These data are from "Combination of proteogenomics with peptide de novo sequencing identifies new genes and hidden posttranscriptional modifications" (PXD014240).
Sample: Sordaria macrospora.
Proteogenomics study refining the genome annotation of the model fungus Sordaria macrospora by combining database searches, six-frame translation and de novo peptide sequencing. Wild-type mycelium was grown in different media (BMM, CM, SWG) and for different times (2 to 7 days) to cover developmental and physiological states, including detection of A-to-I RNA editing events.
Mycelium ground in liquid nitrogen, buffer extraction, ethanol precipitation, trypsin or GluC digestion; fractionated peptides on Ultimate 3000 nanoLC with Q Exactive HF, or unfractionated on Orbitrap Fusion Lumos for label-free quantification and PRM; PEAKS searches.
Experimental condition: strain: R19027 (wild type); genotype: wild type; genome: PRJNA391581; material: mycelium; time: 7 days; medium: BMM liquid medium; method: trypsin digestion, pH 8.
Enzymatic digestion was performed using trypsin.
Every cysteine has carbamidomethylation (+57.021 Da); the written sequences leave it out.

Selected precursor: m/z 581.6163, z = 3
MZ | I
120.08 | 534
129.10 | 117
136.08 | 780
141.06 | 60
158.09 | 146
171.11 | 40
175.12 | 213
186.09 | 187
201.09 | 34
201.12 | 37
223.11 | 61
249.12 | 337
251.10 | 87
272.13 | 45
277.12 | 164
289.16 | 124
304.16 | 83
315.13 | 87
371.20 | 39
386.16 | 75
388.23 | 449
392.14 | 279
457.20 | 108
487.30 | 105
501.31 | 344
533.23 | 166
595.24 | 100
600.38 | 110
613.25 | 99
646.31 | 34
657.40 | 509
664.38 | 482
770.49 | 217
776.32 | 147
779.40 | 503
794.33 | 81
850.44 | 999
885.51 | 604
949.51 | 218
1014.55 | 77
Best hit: NAEAASSYVADYIVNR - 99%
Modified residues: none
Molecular formula: C75H115N21O27
Calculated mass: 1741.8271 Da
Error: -0.0 ppm
Cleavages seen: 12 of 15
Taxon: Sordaria macrospora
Specificity: one end was not made by the enzyme
Order taken from the database: N1-A2, S6-Y8
Annotation:
175.12 y1
289.16 y2
388.23 y3
501.31 y4
664.38 y5
779.40 y6
850.44 y7
949.51 y8
186.09 b2
315.13 b3
386.16 b4
457.20 b5
794.33 b8
371.20 y3-NH3
613.25 b7-H2O
776.32 b8-H2O
158.09 a2
171.11 VA internal
201.09 AE internal
223.11 SY-CO internal
251.10 SY internal
136.08 Y immonium